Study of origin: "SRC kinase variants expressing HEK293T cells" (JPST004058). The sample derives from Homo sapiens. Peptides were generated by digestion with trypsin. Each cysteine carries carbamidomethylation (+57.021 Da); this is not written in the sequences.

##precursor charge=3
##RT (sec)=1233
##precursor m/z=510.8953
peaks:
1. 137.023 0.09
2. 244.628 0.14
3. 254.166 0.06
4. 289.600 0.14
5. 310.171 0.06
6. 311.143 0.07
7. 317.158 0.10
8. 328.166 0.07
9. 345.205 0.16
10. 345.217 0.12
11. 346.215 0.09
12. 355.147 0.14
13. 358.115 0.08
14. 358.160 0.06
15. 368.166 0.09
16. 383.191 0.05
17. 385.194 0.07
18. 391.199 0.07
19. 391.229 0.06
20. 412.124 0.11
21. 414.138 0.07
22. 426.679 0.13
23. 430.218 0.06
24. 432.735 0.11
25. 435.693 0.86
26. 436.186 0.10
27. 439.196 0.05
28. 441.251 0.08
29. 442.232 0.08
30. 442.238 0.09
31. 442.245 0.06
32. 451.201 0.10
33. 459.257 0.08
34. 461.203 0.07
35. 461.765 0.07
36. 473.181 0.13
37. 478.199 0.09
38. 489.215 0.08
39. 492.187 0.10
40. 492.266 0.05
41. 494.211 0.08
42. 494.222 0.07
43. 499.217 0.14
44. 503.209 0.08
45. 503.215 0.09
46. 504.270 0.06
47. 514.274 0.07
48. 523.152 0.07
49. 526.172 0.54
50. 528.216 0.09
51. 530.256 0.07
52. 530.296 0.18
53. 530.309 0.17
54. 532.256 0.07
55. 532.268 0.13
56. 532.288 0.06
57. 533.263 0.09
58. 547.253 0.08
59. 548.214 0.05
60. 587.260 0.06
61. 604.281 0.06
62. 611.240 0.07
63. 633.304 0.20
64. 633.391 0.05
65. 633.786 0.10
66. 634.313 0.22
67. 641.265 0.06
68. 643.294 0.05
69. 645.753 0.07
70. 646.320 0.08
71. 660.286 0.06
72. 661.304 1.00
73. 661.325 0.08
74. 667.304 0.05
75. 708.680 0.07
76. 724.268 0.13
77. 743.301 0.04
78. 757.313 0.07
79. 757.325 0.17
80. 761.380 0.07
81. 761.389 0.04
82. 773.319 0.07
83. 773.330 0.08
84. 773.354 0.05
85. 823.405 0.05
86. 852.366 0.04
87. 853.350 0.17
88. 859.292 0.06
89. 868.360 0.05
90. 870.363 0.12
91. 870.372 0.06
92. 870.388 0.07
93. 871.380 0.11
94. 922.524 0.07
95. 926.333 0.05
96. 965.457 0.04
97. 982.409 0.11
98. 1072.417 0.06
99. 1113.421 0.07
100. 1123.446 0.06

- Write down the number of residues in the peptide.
  13 amino acid residues.

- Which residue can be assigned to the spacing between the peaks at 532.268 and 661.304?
  The interval measures 129.036 and matches glutamate (E), residue mass 129.043.

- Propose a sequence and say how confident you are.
  GGNRFEPY(ph)ANPTK
Match confidence: 99%
Not ruled out: n/a

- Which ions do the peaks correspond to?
  345.217 → y3
368.166 → b4-NH3
385.194 → b4
412.124 → int(PY(ph)A)
426.679 → y7-H2O^2
435.693 → y7^2
441.251 → y4-H2O
442.232 → y4-NH3
459.257 → y4
492.187 → b8-H2O^2
504.270 → a5
526.172 → int(PY(ph)AN)
530.296 → y5
532.268 → b5
643.294 → b6-H2O
661.304 → b6
724.268 → int(PY(ph)ANPT)
773.319 → y6
852.366 → y7-H2O
853.350 → y7-NH3
870.372 → y7
982.409 → y8-NH3
1072.417 → b9

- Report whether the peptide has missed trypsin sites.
  Missed cleavage count: 1; located after R4.

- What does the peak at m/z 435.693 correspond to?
  m/z 435.693 is due to y7^2, that is, the last 7 residues (PYANPTK), charge 2+.

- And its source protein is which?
  Heterogeneous nuclear ribonucleoprotein M (HNRNPM, P52272), residues 57 to 69.

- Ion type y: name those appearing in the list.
  y3, y4, y5, y6 and y7.